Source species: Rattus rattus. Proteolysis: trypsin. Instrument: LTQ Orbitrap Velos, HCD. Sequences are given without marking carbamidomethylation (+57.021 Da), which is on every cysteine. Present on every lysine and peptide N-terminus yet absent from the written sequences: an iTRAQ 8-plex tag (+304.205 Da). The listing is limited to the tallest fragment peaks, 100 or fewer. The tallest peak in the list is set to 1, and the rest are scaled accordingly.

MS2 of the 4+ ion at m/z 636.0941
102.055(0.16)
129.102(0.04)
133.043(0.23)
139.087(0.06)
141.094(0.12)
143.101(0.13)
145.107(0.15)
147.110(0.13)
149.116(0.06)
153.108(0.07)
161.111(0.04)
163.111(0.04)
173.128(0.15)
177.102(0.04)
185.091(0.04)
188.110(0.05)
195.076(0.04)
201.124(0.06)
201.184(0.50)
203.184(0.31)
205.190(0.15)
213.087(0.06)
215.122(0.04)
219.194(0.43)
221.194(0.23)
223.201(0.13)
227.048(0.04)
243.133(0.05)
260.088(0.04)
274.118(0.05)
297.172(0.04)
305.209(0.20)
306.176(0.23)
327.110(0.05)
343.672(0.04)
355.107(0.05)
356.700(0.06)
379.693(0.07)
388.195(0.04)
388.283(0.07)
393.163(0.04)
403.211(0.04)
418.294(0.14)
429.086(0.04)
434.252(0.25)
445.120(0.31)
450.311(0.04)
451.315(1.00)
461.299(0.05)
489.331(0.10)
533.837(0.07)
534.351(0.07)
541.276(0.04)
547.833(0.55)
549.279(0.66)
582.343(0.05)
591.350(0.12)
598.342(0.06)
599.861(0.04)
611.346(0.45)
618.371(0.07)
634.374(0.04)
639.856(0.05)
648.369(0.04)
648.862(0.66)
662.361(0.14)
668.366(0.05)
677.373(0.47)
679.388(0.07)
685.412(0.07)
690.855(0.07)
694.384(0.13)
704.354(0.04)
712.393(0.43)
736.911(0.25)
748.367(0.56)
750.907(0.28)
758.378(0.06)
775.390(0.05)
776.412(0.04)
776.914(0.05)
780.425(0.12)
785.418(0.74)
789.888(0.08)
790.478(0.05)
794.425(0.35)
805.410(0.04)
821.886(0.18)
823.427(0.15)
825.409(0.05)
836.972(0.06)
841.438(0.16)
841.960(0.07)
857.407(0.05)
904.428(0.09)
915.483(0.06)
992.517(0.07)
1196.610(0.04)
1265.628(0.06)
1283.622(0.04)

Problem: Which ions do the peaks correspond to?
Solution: 451.315: y1, 611.346: y2, 306.176: y2²⁺, 712.393: y3, 356.700: y3²⁺, 841.438: y4, 434.252: b1, 549.279: b2, 662.361: b3, 547.833: b4²⁺, 591.350: b5²⁺, 648.862: b6²⁺, 677.373: b7²⁺, 750.907: b8²⁺, 794.425: b9²⁺, 915.483: b11²⁺, 694.384: y3-H2O, 823.427: y4-H2O, 582.343: b5-H2O²⁺, 639.856: b6-H2O²⁺, 668.366: b7-H2O²⁺, 785.418: b9-H2O²⁺, 841.960: b10-H2O²⁺, 173.128: int SI-CO, 201.124: int SI, 243.133: int IE, 260.088: int SDG, 102.055: Imm-E, 133.043: Imm-C(cam), 305.209: cleaved tag

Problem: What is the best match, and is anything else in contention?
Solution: EDIKSDGFSIETCK (99%)

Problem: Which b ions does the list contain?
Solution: b1, b2, b3, b4, b5, b6, b7, b8, b9 and b11.